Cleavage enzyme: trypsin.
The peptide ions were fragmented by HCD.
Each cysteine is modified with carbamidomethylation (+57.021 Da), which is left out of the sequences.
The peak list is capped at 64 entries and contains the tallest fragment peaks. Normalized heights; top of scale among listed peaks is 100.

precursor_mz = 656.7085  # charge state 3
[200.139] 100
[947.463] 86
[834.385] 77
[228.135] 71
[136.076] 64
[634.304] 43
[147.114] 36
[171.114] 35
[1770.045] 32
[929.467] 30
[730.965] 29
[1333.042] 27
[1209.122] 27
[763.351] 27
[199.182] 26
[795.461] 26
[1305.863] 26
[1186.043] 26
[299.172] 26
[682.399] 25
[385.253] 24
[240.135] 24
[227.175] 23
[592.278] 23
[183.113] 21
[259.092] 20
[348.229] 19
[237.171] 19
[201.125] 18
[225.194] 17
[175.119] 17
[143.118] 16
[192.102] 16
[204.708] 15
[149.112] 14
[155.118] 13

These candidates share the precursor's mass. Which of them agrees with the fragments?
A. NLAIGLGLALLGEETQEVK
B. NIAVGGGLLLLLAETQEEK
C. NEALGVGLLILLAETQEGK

B, namely NIAVGGGLLLLLAETQEEK. Looking at matched b and y ions, we get 3 for A, 9 for B and 1 for C.

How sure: very strong, 99%
Peak annotations: 147.114 -> y1+ +K, 634.304 -> y5+, 763.351 -> y6+ +E, 834.385 -> y7+ +A, 947.463 -> y8+ +L, 228.135 -> b2+ +NI, 299.172 -> b3+ +A, 682.399 -> b8+, 795.461 -> b9+ +L, 929.467 -> y8-H2O+, 200.139 -> a2+, 143.118 -> int. AV-CO, 171.114 -> int. AV, 199.182 -> int. LL-CO, 227.175 -> int. LL, 259.092 -> int. EE